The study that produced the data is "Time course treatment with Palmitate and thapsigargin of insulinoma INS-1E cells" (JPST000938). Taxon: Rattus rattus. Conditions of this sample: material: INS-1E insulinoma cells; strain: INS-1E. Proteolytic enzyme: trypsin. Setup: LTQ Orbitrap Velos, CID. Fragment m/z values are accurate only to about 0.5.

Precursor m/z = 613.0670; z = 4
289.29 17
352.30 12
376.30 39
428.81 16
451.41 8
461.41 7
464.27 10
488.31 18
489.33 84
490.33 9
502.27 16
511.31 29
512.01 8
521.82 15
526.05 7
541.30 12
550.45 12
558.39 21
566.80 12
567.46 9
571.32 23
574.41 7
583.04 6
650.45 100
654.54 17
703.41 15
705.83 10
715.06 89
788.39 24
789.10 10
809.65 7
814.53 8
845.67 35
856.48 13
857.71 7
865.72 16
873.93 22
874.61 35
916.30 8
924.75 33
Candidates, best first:
  (itraq8)-ALLTGNFESAVDLC(cam)LHDNR | 99%
Modifications: an iTRAQ 8-plex tag on the N-terminus and carbamidomethylation on C14; Mass error: +0.6 ppm; Explained intensity: 75%; Bonds covered: 14 of 18; Source protein: Protein transport protein Sec31A (Sec31a, Q9Z2Q1); Location: 576-594; Order taken from the database: S9-A10, C14-L15, H16-D17, N18-R19
Marked peaks: y2 (289.29); y4 (541.30); y6 (814.53); y7^2 (464.27); y8^2 (521.82); y9^2 (571.32); y11^2 (650.45); y12^2 (715.06); y13^2 (788.39); y13^3 (526.05); y14^2 (845.67); y15^2 (873.93); y15^3 (583.04); y16^2 (924.75); b1 (376.30); b2 (489.33); b4 (703.41); b6 (874.61); b6-H2O (856.48); b13-H2O^2 (809.65); a2 (461.41); a3 (574.41); y5 or y17^3 (654.54); b2 13C (490.33)